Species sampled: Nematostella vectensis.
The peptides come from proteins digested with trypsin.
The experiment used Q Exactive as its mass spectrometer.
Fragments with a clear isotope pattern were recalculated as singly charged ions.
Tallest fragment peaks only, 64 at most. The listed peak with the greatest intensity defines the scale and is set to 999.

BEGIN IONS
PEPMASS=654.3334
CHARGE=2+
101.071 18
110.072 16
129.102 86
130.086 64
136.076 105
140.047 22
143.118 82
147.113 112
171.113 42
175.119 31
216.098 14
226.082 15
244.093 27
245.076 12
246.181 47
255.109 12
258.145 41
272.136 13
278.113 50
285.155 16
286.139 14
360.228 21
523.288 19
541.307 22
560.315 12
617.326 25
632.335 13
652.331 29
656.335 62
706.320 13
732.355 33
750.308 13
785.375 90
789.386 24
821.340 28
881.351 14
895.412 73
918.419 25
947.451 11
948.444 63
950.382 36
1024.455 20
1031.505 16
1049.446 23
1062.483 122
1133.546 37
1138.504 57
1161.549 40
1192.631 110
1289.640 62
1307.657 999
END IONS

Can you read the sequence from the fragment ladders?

Precursor at m/z 654.3334 and 2+, hence neutral mass 1306.652 Da.

In the y series, reading runs from the C-terminus and begins at water plus a proton (19.018):
y1 147.113: +128.095 = K
y2 246.181: +99.068 = V
y3 360.228: +114.047 = N
y4 523.288: +163.060 = Y
y5 652.331: +129.043 = E
y? 1192.631: +540.300 = residues left unassigned
What is left from the last y ion to MH+: 115.03 = D

b series, read from the N-terminus, starting from a proton (1.007):
b2 272.136: +271.129 = a mass that would fit D + R
b? 541.307: +269.171 = a mass that would fit L/I + R
b? 656.335: +115.028 = D
b? 785.375: +129.040 = E
b? 948.444: +163.069 = Y
b? 1062.483: +114.039 = N
b? 1161.549: +99.066 = V
From the last b ion to the whole peptide (MH+, less water): 128.10 = K

b 272.136 plus y 1192.631 differs from the neutral mass plus two protons by 156.10 = R

Putting the steps together: DR(269.171 Da)DEYNVK. This is not a full sequence.

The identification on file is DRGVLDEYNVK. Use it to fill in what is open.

Gap 269.171 -> GVL (269.174)
Whole peptide: calculated 1306.652 Da, measured 1306.652.

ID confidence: 99%
Peak annotations: 147.113 = y1 | 246.181 = y2 | 360.228 = y3 | 523.288 = y4 | 652.331 = y5 | 1192.631 = y10 | 272.136 = b2 | 541.307 = b5 | 656.335 = b6 | 785.375 = b7 | 948.444 = b8 | 1062.483 = b9 | 1161.549 = b10 | 129.102 = y1-H2O | 130.086 = y1-NH3 | 255.109 = b2-NH3 | 1307.657 = precursor | 136.076 = imm Y